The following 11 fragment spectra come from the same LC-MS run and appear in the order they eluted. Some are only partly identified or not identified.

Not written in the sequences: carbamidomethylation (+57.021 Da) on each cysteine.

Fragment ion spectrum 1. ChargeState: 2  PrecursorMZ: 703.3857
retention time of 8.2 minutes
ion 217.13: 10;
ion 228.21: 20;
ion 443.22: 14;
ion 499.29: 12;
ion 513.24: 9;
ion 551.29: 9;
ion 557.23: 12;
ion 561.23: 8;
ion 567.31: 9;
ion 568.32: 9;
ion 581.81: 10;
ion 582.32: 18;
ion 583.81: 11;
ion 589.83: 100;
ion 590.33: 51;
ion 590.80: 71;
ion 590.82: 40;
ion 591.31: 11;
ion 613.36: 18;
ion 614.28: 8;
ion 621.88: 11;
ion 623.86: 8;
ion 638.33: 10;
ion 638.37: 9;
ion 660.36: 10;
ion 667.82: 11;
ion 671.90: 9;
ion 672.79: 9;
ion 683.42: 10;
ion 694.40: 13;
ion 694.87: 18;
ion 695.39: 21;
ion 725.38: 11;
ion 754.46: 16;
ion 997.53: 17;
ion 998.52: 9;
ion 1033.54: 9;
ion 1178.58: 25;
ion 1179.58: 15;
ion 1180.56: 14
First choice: VKPEKTKAVENY (0.45); alternatively TPQEGGLRAARLH (0.15); alternatively another sequence or form (0.40)
Precursor neutral mass: 1404.757 Da
Peak assignments, taking the likeliest candidate: y10 1178.58; y10++ 589.83; b2 228.21; b5 582.32; b6 683.42; precursor-H2O++ 694.40; y10 isotope 1179.58

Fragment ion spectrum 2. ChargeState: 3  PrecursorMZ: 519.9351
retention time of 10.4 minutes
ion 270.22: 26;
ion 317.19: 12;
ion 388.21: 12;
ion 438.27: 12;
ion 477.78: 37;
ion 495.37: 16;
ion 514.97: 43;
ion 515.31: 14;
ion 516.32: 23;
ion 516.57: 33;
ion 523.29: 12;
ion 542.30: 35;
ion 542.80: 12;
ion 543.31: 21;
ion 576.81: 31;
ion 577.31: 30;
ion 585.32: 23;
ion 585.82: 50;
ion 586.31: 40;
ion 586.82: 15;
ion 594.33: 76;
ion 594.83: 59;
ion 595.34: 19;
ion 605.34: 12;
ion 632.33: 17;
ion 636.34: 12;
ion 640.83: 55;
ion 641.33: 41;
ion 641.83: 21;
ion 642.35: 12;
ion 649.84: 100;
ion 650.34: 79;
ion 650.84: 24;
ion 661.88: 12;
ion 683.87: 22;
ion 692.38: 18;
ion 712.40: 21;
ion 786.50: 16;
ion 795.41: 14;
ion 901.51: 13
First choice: RLPKNETDESQIQ (0.99)
Chemical formula: C64H108N20O25 | Monoisotopic mass: 1556.7794 Da | Mass error: +2.6 ppm | Precursor neutral mass: 1556.783 Da
Peak assignments: y3 388.21; b2 270.22; b4 495.37; b8++ 477.78; b9++ 542.30; b10++ 585.82; b11++ 649.84; b10-H2O++ 576.81; b11-H2O++ 640.83

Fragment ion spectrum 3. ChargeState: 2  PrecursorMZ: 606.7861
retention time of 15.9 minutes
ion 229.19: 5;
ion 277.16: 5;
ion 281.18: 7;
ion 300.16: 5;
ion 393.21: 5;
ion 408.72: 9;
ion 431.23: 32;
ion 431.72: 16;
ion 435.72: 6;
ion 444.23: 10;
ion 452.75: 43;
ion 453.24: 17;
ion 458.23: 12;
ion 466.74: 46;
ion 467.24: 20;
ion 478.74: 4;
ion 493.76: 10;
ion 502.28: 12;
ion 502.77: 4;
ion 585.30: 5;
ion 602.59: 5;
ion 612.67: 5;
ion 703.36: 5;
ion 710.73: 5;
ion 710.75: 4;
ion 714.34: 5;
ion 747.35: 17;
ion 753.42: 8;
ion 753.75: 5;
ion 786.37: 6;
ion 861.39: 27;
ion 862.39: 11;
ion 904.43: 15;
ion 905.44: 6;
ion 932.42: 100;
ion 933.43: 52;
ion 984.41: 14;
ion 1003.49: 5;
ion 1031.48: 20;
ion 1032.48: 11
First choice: FEARENNAVY (0.99)
Chemical formula: C53H77N15O18 | Monoisotopic mass: 1211.5571 Da | Mass error: +0.5 ppm | Precursor neutral mass: 1211.558 Da
Peak assignments: y2 281.18; b2 277.16; b6 747.35; b7 861.39; b7++ 431.23; b8 932.42; b8++ 466.74; b9 1031.48; a8 904.43; a9 1003.49; b7 isotope 862.39; b8 isotope 933.43; b9 isotope 1032.48

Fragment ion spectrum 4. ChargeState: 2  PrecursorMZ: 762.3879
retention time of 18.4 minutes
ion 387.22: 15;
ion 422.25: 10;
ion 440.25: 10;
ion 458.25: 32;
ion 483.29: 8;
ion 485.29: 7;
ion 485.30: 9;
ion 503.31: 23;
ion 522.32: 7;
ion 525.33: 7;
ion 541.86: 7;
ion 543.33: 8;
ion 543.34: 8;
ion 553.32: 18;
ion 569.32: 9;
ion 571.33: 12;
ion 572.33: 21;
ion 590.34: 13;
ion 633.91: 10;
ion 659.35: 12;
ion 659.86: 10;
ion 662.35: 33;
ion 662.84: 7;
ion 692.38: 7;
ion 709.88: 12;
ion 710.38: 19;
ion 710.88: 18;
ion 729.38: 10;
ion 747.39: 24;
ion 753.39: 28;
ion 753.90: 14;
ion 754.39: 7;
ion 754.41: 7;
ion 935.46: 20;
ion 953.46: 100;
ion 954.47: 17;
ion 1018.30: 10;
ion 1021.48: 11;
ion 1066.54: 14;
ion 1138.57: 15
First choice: SLADALPEHSPAKTS (0.99)
Chemical formula: C65H106N18O24 | Monoisotopic mass: 1522.7627 Da | Mass error: -1.0 ppm | Precursor neutral mass: 1522.761 Da
Peak assignments: y5 503.31; y6 590.34; y9 953.46; y10 1066.54; y11++ 569.32; y13++ 662.35; b4 387.22; b5 458.25; b6 571.33; b10 1021.48; b13++ 659.35; y5-H2O 485.30; y6-H2O 572.33; y9-H2O 935.46; b5-H2O 440.25; b6-H2O 553.32; a6 543.34; b14++ or y14-H2O++ 709.88; precursor-H2O++ 753.39; y9 isotope 954.47

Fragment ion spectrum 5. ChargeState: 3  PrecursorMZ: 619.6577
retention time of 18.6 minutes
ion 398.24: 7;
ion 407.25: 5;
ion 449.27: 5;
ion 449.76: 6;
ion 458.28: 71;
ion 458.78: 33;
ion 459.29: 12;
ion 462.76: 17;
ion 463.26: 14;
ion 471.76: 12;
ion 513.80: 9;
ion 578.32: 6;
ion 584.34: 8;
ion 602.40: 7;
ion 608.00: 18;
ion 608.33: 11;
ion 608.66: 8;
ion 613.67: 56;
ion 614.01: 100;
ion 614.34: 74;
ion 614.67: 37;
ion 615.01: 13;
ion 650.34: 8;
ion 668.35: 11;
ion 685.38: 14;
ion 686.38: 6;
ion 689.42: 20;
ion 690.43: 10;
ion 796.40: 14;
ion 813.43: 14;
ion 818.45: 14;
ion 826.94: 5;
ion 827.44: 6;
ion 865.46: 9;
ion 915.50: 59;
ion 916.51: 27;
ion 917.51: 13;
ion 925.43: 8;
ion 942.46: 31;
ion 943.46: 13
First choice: QADRLTQEPESIRKW (0.99)
Chemical formula: C80H129N25O26 | Monoisotopic mass: 1855.9541 Da | Mass error: -1.5 ppm | Precursor neutral mass: 1855.951 Da
Peak assignments: y4 602.40; y5 689.42; y6 818.45; y7 915.50; y7++ 458.28; b6 685.38; b7 813.43; b7++ 407.25; b8 942.46; b8++ 471.76; b14++ 826.94; y7-H2O++ 449.27; y8-H2O++ 513.80; b6-NH3 668.35; b7-NH3 796.40; b7-H2O++ 398.24; b8-NH3 925.43; b8-H2O++ 462.76; precursor-H2O+++ 614.01; b6 isotope 686.38; y5 isotope 690.43; y7 isotope 916.51; b8 isotope 943.46

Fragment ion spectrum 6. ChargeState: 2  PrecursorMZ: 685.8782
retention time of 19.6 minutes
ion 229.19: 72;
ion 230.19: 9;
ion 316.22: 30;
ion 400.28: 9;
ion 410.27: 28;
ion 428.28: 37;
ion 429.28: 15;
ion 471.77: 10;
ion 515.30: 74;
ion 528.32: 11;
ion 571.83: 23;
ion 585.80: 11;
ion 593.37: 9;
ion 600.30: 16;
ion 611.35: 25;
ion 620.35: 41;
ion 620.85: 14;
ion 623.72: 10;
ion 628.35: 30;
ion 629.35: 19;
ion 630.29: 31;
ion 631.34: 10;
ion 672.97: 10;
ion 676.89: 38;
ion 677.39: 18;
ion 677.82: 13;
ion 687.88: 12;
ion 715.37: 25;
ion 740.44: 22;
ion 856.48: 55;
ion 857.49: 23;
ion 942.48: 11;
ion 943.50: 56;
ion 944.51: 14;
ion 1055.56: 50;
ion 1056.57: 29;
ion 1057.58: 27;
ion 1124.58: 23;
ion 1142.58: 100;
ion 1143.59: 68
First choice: GEKLSPKSDISPL (0.99)
Chemical formula: C60H103N15O21 | Monoisotopic mass: 1369.7453 Da | Mass error: -2.5 ppm | Precursor neutral mass: 1369.742 Da
Peak assignments: y2 229.19; y3 316.22; y4 429.28; y6 631.34; y8 856.48; y9 943.50; y10 1056.57; b4 428.28; b5 515.30; b7 740.44; b9 942.48; b9++ 471.77; b10 1055.56; b10++ 528.32; b11 1142.58; b11++ 571.83; b12++ 620.35; b4-H2O 410.27; b11-H2O 1124.58; a4 400.28; precursor-H2O++ 676.89; y8 isotope 857.49; y9 isotope 944.51; b11 isotope 1143.59

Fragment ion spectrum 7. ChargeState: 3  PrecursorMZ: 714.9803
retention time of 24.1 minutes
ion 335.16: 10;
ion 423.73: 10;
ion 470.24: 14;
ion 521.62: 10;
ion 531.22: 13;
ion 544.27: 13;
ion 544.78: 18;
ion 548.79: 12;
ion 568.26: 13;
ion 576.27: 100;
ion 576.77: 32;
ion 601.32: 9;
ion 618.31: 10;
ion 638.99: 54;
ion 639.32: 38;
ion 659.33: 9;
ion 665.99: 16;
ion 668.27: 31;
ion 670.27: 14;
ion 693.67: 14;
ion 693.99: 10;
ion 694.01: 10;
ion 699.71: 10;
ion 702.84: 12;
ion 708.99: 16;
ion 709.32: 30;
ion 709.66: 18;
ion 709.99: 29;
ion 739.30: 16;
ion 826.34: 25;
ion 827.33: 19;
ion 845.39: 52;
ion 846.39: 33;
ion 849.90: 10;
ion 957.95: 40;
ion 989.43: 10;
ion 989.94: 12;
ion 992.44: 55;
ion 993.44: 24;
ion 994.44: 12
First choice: RFPAEDEFPDLSAHNNHM[Oxidation] (0.99)
Chemical formula: C92H131N27O31S | Monoisotopic mass: 2141.9225 Da | Mass error: -1.6 ppm | Precursor neutral mass: 2141.919 Da
Peak assignments: y4 531.22; y5 668.27; y6 739.30; y7 826.34; y8++ 470.24; y10++ 576.27; b5 601.32; b7 845.39; b8 992.44; b11++ 659.33; b12++ 702.84; b17++ 989.94; b12-H2O++ 693.99; precursor-H2O+++ 709.32; b7 isotope 846.39; b8 isotope 993.44

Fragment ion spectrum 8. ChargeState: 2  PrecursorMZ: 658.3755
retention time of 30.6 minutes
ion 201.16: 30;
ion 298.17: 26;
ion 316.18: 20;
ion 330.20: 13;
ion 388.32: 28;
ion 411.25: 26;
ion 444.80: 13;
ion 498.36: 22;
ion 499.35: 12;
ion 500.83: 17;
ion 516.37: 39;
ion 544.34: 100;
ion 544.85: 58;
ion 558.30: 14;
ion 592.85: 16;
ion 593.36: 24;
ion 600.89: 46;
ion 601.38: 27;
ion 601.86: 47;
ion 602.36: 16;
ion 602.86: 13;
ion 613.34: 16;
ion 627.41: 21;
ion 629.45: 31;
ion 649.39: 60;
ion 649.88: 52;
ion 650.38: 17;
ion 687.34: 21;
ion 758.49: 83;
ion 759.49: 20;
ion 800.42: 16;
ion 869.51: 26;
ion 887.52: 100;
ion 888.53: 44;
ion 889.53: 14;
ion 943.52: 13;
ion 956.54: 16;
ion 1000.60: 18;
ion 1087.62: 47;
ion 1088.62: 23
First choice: DLSLEEIQKKL (0.99)
Chemical formula: C58H102N14O20 | Monoisotopic mass: 1314.7395 Da | Mass error: -2.3 ppm | Precursor neutral mass: 1314.736 Da
Peak assignments: y3 388.32; y4 516.37; y5 629.45; y6 758.49; y7 887.52; y8 1000.60; y8++ 500.83; y9 1087.62; y9++ 544.34; y10++ 600.89; b3 316.18; b5 558.30; b6 687.34; b7 800.42; b10++ 592.85; y4-H2O 498.36; y7-H2O 869.51; b3-H2O 298.17; b4-H2O 411.25; a2 201.16; precursor-H2O++ 649.39; y6 isotope 759.49; y7 isotope 888.53; y9 isotope 1088.62

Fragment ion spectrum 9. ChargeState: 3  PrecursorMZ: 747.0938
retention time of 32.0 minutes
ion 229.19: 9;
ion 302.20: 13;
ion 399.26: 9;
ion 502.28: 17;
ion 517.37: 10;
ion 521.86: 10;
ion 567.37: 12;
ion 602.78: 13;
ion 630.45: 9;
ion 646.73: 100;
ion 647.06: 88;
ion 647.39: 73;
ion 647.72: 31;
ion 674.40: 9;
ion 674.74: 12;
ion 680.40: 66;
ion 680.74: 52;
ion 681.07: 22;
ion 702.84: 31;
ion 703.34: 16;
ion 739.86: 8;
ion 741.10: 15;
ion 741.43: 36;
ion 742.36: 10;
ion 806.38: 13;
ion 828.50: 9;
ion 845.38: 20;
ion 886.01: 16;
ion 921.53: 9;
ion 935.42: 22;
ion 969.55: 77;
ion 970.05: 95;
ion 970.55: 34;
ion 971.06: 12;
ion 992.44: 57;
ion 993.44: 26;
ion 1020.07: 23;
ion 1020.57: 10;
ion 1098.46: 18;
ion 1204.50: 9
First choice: SLTPANEDQKIGIEIIKRTL (0.90)
Chemical formula: C98H171N27O32 | Monoisotopic mass: 2238.2583 Da | Mass error: +0.5 ppm | Precursor neutral mass: 2238.260 Da
Peak assignments: y4 517.37; y5 630.45; y9++ 521.86; y17++ 970.05; y17+++ 646.73; y18++ 1020.07; y18+++ 680.40; b3 302.20; b4 399.26; b6-NH3 567.37; b14-H2O++ 739.86; y14++ or b8 828.50; precursor-H2O+++ 741.43

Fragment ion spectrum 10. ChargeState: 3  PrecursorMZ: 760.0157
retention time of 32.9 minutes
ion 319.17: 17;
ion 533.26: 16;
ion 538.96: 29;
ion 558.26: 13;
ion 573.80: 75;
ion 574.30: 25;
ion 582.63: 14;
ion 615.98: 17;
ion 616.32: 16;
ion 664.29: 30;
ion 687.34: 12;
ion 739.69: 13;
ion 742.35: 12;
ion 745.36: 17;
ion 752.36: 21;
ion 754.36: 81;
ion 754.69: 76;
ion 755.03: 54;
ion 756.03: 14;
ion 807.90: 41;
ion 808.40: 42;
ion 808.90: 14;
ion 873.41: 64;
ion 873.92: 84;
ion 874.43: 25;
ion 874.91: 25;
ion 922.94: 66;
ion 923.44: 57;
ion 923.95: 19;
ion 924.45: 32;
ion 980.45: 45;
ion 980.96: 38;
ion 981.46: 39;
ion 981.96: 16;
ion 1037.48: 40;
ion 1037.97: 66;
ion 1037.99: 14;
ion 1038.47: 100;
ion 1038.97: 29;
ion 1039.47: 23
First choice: unassigned
Precursor neutral mass: 2277.025 Da

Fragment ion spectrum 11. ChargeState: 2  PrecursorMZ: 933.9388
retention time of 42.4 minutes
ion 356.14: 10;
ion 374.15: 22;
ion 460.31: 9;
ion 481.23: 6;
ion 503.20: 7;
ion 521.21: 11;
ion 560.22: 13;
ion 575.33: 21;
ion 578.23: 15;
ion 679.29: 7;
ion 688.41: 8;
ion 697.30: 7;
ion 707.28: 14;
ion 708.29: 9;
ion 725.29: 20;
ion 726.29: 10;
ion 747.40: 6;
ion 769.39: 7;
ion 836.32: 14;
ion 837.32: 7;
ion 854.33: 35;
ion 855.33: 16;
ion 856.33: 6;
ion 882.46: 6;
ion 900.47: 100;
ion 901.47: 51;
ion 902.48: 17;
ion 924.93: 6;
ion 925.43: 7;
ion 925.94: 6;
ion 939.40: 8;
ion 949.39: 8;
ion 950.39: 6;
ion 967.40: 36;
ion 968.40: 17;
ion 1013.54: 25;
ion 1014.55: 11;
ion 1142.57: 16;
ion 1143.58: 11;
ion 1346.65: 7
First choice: EDEFGFEIPDIDAEKL (0.99)
Chemical formula: C84H123N17O31 | Monoisotopic mass: 1865.8571 Da | Mass error: +3.2 ppm | Precursor neutral mass: 1865.863 Da
Peak assignments: y4 460.31; y5 575.33; y6 688.41; y8 900.47; y9 1013.54; y10 1142.57; y12 1346.65; y13++ 747.40; b3 374.15; b4 521.21; b5 578.23; b6 725.29; b7 854.33; b8 967.40; y8-H2O 882.46; b3-H2O 356.14; b4-H2O 503.20; b5-H2O 560.22; b6-H2O 707.28; b7-H2O 836.32; b8-H2O 949.39; a6 697.30; a8 939.40; precursor-H2O++ 924.93; b6 isotope 726.29; b7 isotope 855.33; y8 isotope 901.47; b8-H2O isotope 950.39; b8 isotope 968.40; y9 isotope 1014.55; y10 isotope 1143.58

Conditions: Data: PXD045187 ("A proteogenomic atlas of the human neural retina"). Source organism: Homo sapiens. Retina homogenised, reduced/alkylated, in-solution digestion with trypsin, chymotrypsin or LysC+AspN; Evosep One C18 (30 samples/day), timsTOF Pro 2, positive mode dda-PASEF. Sample conditions: material: neural retina; clinical group: healthy (no visual impairment). The proteins underwent chymotrypsin digestion. Data were collected on timsTOF Pro 2. Low-resolution MS/MS; allow 0.5 m/z on fragment masses.